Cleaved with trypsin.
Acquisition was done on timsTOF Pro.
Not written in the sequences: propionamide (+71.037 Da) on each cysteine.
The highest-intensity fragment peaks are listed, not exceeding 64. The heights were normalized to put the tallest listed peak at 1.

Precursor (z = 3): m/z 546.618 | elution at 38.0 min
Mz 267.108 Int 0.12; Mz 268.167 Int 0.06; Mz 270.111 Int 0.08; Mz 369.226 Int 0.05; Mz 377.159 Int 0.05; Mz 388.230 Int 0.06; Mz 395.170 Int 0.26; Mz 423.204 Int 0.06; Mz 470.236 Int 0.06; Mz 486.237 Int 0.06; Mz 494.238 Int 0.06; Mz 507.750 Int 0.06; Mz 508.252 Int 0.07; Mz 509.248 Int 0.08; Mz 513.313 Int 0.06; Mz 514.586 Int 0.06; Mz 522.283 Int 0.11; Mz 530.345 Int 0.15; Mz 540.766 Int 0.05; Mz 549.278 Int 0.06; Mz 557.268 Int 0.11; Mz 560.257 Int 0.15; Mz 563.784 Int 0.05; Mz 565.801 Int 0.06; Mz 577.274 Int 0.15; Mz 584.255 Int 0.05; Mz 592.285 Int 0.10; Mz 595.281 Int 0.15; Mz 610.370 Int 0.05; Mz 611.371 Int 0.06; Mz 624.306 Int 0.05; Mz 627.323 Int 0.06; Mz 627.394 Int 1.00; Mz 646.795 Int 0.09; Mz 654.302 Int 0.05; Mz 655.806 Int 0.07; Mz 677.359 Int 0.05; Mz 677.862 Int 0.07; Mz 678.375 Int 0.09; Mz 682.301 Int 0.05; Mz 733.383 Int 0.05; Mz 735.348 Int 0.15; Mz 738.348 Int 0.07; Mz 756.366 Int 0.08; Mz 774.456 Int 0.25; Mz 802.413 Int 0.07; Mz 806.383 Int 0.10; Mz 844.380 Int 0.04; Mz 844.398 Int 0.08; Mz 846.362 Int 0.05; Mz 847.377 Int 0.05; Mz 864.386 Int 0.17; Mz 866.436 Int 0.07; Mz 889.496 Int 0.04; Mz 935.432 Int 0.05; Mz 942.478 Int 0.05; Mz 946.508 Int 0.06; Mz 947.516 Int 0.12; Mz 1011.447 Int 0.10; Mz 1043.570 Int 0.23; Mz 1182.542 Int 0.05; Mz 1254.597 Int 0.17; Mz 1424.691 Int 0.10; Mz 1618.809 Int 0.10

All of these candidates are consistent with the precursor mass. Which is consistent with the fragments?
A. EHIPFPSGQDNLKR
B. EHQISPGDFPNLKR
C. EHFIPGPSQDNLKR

Option B: EHQISPGDFPNLKR.

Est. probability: 0.99
Labelled peaks: y4 at 530.345, y5 at 627.394, y6 at 774.456, y7 at 889.496, y8 at 946.508, y9 at 1043.570, y9++ at 522.283, y10++ at 565.801, b2 at 267.108, b3 at 395.170, b4 at 508.252, b5 at 595.281, b8 at 864.386, b9 at 1011.447, y4-NH3 at 513.313, y5-NH3 at 610.370, y12-H2O++ at 677.359, y12-NH3++ at 677.862, b3-H2O at 377.159, b5-H2O at 577.274, b8-H2O at 846.362